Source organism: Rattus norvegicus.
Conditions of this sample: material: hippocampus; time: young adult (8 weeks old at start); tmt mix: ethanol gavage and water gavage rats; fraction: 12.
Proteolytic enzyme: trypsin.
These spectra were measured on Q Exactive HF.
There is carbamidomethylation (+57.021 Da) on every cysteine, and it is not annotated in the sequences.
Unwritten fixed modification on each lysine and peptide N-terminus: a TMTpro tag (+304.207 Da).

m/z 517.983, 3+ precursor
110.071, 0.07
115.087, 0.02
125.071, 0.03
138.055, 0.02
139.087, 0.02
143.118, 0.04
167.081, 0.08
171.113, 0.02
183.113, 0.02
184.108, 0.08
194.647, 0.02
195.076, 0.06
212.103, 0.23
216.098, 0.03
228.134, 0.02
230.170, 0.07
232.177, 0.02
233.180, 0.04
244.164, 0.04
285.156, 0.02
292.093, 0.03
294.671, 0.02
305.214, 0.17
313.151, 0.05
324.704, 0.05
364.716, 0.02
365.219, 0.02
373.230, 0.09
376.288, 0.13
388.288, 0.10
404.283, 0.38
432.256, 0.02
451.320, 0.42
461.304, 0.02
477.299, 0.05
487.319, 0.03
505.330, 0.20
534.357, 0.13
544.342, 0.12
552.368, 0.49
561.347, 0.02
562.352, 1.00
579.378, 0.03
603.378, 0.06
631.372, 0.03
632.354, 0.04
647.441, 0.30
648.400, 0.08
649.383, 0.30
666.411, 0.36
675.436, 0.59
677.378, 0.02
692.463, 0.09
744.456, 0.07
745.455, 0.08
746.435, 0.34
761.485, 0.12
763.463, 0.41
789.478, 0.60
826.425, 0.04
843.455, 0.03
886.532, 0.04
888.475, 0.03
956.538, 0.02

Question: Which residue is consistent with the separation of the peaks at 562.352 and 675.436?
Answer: With a residue mass of 113.084, leucine or isoleucine (L/I) matches the gap of 113.084.

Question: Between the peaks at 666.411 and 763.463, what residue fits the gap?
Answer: The interval measures 97.052 and matches proline (P), residue mass 97.053.

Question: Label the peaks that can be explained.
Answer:
143.118 → int. GL-CO
171.113 → int. GL
184.108 → int. NP-CO
212.103 → int. NP
216.098 → int. NT
228.134 → int. LN
285.156 → int. GLN
305.214 → intact tag
313.151 → int. PNT
324.704 → y3-H2O++
373.230 → y4-H2O++
376.288 → a1
404.283 → b1
451.320 → y1
487.319 → b2-H2O
505.330 → b2
534.357 → a3
544.342 → b3-H2O
552.368 → y2
562.352 → b3
647.441 → a4
648.400 → y3-H2O
649.383 → y3-NH3
666.411 → y3
675.436 → b4
745.455 → y4-H2O
746.435 → y4-NH3
761.485 → a5
763.463 → y4
789.478 → b5
886.532 → b6

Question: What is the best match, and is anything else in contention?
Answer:
- VTGLNPNTK (0.99)

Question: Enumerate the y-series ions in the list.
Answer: y1, y2, y3 and y4.

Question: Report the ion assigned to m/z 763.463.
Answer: The signal at m/z 763.463 corresponds to y4, namely the last 4 residues (PNTK), charge 1+.

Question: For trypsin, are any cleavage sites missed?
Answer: None were missed.

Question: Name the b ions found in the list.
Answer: b1, b2, b3, b4, b5 and b6.